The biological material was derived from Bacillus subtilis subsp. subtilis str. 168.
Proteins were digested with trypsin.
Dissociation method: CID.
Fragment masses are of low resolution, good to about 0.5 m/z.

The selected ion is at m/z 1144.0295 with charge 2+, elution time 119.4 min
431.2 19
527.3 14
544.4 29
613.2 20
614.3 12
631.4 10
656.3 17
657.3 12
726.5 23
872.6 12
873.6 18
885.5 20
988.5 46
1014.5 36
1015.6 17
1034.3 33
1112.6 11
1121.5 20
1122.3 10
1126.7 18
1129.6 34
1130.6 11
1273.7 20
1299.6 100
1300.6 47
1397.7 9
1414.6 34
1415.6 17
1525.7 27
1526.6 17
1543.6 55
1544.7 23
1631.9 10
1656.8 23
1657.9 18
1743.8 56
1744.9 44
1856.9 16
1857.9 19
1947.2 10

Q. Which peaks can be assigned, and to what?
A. 656.3 = y5; 885.5 = y7; 1014.5 = y8; 1129.6 = y9; 1299.6 = y11; 1414.6 = y12; 1543.6 = y13; 1656.8 = y14; 1743.8 = y15; 872.6 = y15^2; 1856.9 = y16; 1034.3 = y18^2; 431.2 = b3; 544.4 = b4; 631.4 = b5; 873.6 = b7; 988.5 = b8; 1273.7 = b11; 1631.9 = b14; 1112.6 = y9-NH3; 1397.7 = y12-NH3; 1525.7 = y13-H2O; 527.3 = b4-NH3; 726.5 = b6-H2O; 1015.6 = y8 M+1; 1130.6 = y9 M+1; 1300.6 = y11 M+1; 1415.6 = y12 M+1; 1544.7 = y13 M+1; 1657.9 = y14 M+1; 1744.9 = y15 M+1; 1857.9 = y16 M+1

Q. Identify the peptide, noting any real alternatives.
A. [Carbamidomethyl]-YPIISIEDGLDENDWEGHK (90%)